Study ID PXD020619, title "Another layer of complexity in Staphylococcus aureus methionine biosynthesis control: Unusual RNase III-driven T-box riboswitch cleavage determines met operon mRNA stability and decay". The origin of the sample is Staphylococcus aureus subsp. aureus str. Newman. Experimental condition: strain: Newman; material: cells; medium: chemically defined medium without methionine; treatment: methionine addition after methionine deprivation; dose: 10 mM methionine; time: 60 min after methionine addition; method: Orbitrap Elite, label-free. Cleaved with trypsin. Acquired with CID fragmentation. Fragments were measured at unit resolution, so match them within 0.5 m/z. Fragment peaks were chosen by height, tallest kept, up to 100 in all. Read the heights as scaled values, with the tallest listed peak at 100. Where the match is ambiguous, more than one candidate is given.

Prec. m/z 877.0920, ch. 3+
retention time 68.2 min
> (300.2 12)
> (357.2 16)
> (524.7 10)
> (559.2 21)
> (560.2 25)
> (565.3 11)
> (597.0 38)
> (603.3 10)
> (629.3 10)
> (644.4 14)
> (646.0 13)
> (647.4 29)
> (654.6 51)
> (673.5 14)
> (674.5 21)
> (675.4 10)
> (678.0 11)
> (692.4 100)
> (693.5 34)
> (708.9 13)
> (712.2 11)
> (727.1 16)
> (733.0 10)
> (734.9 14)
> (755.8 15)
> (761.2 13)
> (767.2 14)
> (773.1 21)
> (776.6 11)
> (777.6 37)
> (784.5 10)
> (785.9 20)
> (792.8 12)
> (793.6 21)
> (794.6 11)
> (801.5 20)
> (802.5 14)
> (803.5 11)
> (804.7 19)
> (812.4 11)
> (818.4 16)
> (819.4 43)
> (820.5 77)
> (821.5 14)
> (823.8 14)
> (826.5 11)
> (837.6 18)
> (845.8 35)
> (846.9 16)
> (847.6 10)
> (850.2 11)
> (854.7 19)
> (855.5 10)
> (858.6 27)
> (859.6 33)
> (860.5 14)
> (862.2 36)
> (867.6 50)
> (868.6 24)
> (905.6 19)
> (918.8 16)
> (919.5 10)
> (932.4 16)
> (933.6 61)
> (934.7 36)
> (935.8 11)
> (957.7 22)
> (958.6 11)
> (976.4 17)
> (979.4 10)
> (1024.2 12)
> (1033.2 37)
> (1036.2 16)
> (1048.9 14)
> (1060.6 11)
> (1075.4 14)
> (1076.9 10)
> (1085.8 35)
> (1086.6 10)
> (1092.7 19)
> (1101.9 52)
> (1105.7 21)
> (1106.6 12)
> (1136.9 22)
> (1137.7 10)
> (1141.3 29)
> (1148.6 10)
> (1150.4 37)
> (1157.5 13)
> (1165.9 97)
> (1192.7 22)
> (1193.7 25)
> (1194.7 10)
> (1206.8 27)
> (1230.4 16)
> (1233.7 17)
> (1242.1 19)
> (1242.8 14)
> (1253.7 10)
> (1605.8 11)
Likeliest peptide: [Carbamidomethyl]-LEGAHLDYEKENSEHFNVEIAK
Estimated probability: 0.75
Lower-ranked matches: LE[Carbamidomethyl]GAHLDYEKENSEHFNVEIAK (0.05)
Too few site-determining ions to place the modification firmly.
Protein's organism: Staphylococcus aureus | Measured neutral mass: 2628.254 Da
Peak annotations (first sequence): b2+ (300.2) | b3+ (357.2) | y5+ (559.2) | b5+ (565.3) | y11++ (644.4) | y6+ (673.5) | y12++ (708.9) | y13++ (773.1) | y20+++ (777.6) | b7+ (793.6) | b7+ iso1 (794.6) | y7+ (820.5) | y7+ iso1 (821.5) | y14++ (837.6) | b15++ (905.6) | y15++ (918.8) | y8+ (957.7) | y8+ iso1 (958.6) | y16++ (976.4) | y17++ (1033.2) | b17++ (1036.2) | b18++ (1085.8) | y18++ (1101.9) | y19++ (1136.9) | b19++ (1150.4) | y20++ (1165.9) | b20++ (1206.8) | y21++ (1230.4) | b21++ (1242.1)